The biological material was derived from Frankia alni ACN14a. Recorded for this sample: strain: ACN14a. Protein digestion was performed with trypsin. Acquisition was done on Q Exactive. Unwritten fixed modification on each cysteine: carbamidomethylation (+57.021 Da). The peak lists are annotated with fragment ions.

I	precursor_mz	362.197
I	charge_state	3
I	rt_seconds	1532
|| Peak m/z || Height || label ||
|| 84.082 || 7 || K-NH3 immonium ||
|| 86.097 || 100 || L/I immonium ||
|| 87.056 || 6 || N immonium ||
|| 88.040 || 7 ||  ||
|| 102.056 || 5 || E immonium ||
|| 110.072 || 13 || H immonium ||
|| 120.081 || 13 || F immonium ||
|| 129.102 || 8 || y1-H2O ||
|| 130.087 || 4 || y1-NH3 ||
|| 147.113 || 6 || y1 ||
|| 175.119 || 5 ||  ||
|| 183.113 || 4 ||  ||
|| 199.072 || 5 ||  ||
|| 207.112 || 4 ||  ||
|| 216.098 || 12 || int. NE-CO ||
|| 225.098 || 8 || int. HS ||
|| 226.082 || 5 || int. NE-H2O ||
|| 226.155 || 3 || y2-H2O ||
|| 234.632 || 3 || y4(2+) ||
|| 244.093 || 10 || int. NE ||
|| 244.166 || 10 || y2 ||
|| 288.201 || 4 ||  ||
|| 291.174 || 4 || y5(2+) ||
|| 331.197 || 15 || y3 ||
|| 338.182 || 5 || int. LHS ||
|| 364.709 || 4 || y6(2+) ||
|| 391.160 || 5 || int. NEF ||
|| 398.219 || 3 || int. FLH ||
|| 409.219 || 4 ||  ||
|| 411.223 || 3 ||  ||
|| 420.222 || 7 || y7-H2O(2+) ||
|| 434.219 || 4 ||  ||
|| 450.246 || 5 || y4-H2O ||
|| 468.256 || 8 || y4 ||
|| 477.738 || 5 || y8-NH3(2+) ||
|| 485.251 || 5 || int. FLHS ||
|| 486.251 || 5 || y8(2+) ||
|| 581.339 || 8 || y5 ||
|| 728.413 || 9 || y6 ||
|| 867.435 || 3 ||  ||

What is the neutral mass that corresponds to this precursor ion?
With 1.00728 as the proton mass, (m/z − 1.00728) × 3 = 1083.569 Da.

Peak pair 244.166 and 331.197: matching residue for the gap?
For a gap of 87.031, the match is serine (S), with residue mass 87.032.

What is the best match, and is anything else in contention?
1. INEFLHSPK (99%)